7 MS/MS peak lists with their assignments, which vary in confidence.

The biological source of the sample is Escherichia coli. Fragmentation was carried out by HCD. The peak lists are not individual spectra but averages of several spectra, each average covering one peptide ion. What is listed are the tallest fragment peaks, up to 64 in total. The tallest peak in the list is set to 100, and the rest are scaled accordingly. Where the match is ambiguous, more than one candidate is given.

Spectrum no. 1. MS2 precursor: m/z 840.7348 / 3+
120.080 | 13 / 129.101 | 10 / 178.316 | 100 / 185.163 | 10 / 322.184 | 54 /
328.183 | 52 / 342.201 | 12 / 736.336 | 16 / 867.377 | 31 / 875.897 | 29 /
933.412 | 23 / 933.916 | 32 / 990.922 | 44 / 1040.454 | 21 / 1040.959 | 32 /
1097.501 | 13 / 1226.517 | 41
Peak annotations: 120.080 is imm(F), 322.184 is y2, 328.183 is b3, 342.201 is internal DIL, 736.336 is y6, 867.377 is y7, 875.897 is y17^2, 933.412 is y18^2, 933.916 is y18^2 isotope, 990.922 is y19^2, 1040.454 is y20^2, 1040.959 is y20^2 isotope, 1226.517 is y10
Leading candidate: VDILVN[Deamidated]N[Deamidated]AGGGGPKPFDMPMADFR
Confidence in the match: 90%
Elemental formula: C111H170N28O35S2
Calculated monoisotopic mass: 2519.1825 Da
Share of listed intensity explained: 75%
Stretches of unproven order: V1-I3, A8-K14, P15-D17, P19-D22, F23-R24

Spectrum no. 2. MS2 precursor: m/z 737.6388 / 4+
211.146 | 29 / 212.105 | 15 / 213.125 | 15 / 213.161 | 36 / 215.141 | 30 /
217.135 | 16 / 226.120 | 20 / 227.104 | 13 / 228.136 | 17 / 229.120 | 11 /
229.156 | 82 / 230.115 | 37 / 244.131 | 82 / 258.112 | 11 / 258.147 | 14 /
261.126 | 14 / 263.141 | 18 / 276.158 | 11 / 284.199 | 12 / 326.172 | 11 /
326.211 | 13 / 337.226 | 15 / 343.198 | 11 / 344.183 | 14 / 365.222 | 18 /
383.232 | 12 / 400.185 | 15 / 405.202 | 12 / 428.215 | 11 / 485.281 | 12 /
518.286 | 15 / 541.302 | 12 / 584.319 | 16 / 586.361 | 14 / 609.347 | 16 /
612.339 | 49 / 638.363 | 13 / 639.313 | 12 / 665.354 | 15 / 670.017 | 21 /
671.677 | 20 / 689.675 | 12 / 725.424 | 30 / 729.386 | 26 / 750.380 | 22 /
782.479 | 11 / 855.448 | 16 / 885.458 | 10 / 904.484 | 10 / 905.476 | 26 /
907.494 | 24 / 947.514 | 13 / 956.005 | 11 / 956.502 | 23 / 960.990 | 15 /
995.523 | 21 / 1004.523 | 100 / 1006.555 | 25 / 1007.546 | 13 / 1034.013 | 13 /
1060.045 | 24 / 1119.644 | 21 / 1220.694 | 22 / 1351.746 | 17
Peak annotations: 213.161 is b2, 258.147 is y2-H2O, 276.158 is y2, 284.199 is b3, 400.185 is internal AEQA, 405.202 is y3, 428.215 is internal QPTT, 518.286 is y4, 541.302 is b5, 612.339 is b6, 665.354 is y5, 725.424 is b7, 907.494 is y7, 1006.555 is y8, 1007.546 is y8 isotope, 1119.644 is y9, 1220.694 is y10
Leading candidate: VLAEQALAQPTTDELM[Oxidation]TLVNKFIEEK
Confidence in the match: 90%
Alternatives: VLAEQALAQP[Oxidation]TTDELMTLVNKFIEEK (confidence 5%)
Elemental formula: C130H215N31O44S
Calculated monoisotopic mass: 2946.5260 Da
Share of listed intensity explained: 25%
Stretches of unproven order: V1-L2, E4-Q5, A8-M16, N20-K21, E25-K26

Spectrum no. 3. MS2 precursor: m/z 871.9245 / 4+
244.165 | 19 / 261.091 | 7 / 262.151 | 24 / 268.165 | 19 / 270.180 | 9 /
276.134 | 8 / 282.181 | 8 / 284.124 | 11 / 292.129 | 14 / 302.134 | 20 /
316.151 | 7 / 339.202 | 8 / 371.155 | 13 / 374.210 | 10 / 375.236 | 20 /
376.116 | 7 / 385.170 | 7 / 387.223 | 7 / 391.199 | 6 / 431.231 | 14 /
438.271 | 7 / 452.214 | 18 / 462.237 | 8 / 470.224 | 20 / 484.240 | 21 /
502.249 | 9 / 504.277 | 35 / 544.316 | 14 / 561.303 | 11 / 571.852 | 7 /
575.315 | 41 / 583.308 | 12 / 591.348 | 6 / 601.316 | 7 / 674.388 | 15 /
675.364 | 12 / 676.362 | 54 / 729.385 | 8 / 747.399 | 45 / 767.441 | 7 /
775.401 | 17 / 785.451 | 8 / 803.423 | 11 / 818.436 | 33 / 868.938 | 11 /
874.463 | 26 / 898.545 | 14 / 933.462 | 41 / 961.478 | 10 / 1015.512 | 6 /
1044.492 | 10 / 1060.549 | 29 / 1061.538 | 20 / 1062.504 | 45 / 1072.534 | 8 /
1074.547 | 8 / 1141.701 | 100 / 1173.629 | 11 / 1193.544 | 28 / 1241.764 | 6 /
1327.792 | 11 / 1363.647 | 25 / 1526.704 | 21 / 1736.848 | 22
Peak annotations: 261.091 is internal ME, 262.151 is y2, 270.180 is b3, 284.124 is internal TAE-H2O, 292.129 is internal QY, 302.134 is internal TAE, 374.210 is internal PIY, 375.236 is y3, 376.116 is internal MED, 391.199 is internal VQY, 431.231 is internal PIYG, 462.237 is internal AVQY, 504.277 is y4, 544.316 is internal PIYGL, 561.303 is b5, 575.315 is y5, 674.388 is b6, 676.362 is y6, 729.385 is y7-H2O, 747.399 is y7, 803.423 is b7, 818.436 is y8, 868.938 is y16^2, 874.463 is b8, 933.462 is y9, 1044.492 is y10-H2O, 1060.549 is b9, 1061.538 is b9 isotope, 1062.504 is y10, 1173.629 is b10, 1193.544 is y11, 1363.647 is y13, 1526.704 is y14, 1736.848 is y16
Leading candidate: VAVQYIEAWISGN[Deamidated]GC[Carbamidomethyl]VPIYGLMEDAATAEISR
Confidence in the match: 99%
Elemental formula: C154H238N38O50S2
Calculated monoisotopic mass: 3483.6690 Da
Share of listed intensity explained: 63%
Stretches of unproven order: V1-V3, Q4-Y5, S11-V16, P17-I18, G20-L21, S31-R32

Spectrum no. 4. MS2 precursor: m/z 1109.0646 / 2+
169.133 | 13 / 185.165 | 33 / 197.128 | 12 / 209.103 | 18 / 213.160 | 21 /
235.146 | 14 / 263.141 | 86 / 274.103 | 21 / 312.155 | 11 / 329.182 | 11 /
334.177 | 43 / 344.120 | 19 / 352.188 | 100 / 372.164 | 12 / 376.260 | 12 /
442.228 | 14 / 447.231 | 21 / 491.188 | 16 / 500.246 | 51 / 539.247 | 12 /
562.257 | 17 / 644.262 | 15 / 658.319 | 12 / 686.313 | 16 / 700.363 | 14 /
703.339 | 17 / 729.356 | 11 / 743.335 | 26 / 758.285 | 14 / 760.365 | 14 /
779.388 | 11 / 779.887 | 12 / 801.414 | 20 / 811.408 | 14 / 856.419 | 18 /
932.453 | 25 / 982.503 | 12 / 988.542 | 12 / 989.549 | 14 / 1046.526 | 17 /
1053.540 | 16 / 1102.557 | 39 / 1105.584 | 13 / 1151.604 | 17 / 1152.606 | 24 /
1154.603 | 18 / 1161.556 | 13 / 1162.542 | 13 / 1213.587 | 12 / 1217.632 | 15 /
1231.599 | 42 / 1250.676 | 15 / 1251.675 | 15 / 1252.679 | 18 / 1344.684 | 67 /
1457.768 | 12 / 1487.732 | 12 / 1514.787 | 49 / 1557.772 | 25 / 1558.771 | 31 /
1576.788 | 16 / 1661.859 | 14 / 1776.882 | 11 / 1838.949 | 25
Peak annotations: 185.165 is a2, 213.160 is b2, 344.120 is internal NDN, 442.228 is b4, 447.231 is internal LMTT, 491.188 is internal NDNF, 500.246 is y5, 539.247 is b5-NH3, 686.313 is b6-NH3, 700.363 is y7, 703.339 is b6, 743.335 is b7-NH3, 760.365 is b7, 801.414 is y8, 856.419 is b8-NH3, 932.453 is y9, 1102.557 is y11, 1213.587 is y12-H2O, 1231.599 is y12, 1344.684 is y13, 1457.768 is y14, 1514.787 is y15, 1661.859 is y16
Leading candidate: VINDNFGIIEGLMTTVHATTA
Confidence in the match: 99%
Elemental formula: C97H157N25O32S
Calculated monoisotopic mass: 2216.1147 Da
Share of listed intensity explained: 41%
Stretches of unproven order: V1-I2, N3-D4, G11-L12, T15-V16, H17-A21

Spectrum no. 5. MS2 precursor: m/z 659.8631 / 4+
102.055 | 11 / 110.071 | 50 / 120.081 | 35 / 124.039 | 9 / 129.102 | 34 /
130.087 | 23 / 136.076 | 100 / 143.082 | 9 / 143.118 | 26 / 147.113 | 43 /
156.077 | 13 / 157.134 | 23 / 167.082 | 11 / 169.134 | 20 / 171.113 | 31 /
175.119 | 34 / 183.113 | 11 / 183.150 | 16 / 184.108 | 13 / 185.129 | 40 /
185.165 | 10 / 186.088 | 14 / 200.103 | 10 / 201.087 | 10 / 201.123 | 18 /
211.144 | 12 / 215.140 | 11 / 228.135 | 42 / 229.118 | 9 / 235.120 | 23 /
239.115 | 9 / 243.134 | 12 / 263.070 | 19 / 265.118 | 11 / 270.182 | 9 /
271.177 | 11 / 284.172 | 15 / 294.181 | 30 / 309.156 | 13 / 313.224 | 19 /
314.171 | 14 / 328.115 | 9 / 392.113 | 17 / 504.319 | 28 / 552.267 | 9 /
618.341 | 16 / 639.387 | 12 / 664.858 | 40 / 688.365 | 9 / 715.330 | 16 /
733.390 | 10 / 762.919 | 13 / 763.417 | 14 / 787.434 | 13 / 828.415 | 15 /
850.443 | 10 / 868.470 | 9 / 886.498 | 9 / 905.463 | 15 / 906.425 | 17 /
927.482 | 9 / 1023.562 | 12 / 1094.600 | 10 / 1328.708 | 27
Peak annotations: 110.071 is imm(H), 129.102 is y1-H2O, 130.087 is y1-NH3, 136.076 is imm(Y), 143.082 is internal AA, 143.118 is a2, 147.113 is y1, 171.113 is b2, 183.113 is internal VT-H2O, 184.108 is y3-H2O^2, 200.103 is internal AAG, 201.123 is internal VT, 228.135 is b3, 235.120 is internal PH, 239.115 is internal TH, 270.182 is internal GLV, 284.172 is y2, 294.181 is internal PVP, 309.156 is internal PNP, 639.387 is b8, 664.858 is y12^2, 688.365 is y6, 762.919 is y14^2, 763.417 is b16-NH3^2, 787.434 is y7, 868.470 is y16^2, 886.498 is y8, 1023.562 is y9, 1094.600 is y10, 1328.708 is y12
Leading candidate: VAGLVAAGVYPNPVPHAHVVTTTTHK
Confidence in the match: 99%
Elemental formula: C120H190N34O33
Calculated monoisotopic mass: 2635.4235 Da
Share of listed intensity explained: 56%
Stretches of unproven order: V1-A2, L4-G8, V9-Y10, P11-N12, P13-V14, P15-H16

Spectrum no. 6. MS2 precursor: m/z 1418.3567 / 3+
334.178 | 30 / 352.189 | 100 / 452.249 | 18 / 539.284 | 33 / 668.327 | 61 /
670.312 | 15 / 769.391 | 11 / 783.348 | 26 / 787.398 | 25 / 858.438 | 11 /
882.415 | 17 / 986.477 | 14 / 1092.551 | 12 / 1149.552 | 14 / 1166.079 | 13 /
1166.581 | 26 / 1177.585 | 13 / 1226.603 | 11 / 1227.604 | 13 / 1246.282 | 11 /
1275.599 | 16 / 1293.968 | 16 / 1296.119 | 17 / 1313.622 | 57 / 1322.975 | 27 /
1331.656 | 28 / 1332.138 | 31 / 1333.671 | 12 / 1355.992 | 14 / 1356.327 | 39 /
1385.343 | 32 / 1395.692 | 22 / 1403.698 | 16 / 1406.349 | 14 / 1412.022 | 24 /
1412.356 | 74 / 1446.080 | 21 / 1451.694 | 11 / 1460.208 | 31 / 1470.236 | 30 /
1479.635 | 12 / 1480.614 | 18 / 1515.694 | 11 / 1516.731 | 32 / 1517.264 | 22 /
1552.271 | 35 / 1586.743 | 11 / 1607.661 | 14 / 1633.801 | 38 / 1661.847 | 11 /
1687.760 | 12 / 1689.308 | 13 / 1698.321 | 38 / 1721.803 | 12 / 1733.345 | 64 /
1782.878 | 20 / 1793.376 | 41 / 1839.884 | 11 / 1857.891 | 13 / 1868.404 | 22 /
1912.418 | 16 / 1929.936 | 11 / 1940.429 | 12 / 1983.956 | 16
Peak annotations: 452.249 is y4, 539.284 is y5, 668.327 is y6, 783.348 is y7, 787.398 is b16-H2O^2, 882.415 is y8, 1092.551 is y22^2, 1166.079 is y23^2, 1166.581 is y23^2 isotope, 1177.585 is b23^2, 1226.603 is y12, 1227.604 is y12 isotope, 1296.119 is y25^2, 1313.622 is y13, 1331.656 is y26^2, 1332.138 is y26^2 isotope, 1356.327 is y40^3, 1385.343 is y41^3, 1395.692 is y27^2, 1412.356 is precursor-H2O^3, 1451.694 is y28-NH3^2, 1460.208 is y28^2, 1515.694 is y15, 1516.731 is y29^2, 1552.271 is y30^2, 1586.743 is y16, 1633.801 is y31^2, 1687.760 is y17, 1689.308 is y32-NH3^2, 1733.345 is y33^2, 1782.878 is y34^2, 1793.376 is b36^2, 1857.891 is b37^2, 1912.418 is y37^2, 1929.936 is b39^2
Leading candidate: VSVSGSGN[Deamidated]VAQYAIEKAMEFGARVITASDSSGTVVDESGFTK
Confidence in the match: 70%
Alternatives: VSVSGSGNVAQ[Deamidated]YAIEKAMEFGARVITASDSSGTVVDESGFTK (confidence 25%)

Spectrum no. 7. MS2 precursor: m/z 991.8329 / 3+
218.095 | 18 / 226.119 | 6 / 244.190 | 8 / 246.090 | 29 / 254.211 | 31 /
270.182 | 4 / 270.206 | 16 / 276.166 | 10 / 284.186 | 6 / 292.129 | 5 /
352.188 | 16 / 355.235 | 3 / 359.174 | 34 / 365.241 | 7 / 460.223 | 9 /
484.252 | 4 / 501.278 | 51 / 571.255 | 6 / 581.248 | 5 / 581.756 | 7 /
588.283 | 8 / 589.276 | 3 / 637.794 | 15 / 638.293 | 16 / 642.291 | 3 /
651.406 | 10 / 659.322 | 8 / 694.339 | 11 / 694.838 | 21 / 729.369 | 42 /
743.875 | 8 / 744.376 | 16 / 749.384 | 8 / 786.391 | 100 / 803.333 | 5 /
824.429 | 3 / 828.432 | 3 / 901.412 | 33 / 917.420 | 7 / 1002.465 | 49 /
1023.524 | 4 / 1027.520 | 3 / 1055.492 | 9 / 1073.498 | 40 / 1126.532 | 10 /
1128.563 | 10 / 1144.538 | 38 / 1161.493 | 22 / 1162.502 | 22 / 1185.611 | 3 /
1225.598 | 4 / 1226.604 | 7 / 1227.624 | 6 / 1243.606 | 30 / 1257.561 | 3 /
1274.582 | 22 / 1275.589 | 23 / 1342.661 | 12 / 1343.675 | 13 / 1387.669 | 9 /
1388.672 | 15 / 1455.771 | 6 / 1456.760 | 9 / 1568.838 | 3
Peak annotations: 226.119 is internal PQ, 270.182 is internal VVA, 276.166 is y2, 355.235 is internal GAIL, 484.252 is y4-NH3, 501.278 is y4, 729.369 is y6, 786.391 is y7, 901.412 is y8, 1002.465 is y9, 1055.492 is y10-H2O, 1073.498 is y10, 1126.532 is y11-H2O, 1144.538 is y11, 1225.598 is y12-H2O, 1243.606 is y12, 1342.661 is y13, 1343.675 is y13 isotope, 1455.771 is y14, 1456.760 is y14 isotope, 1568.838 is y15
Leading candidate: VKN[Deamidated]MITGAAQM[Oxidation]DGAILVVAATDGPMPQTR
Confidence in the match: 50%
Alternatives: VKN[Deamidated]M[Oxidation]ITGAAQMDGAILVVAATDGPMPQTR (confidence 35%)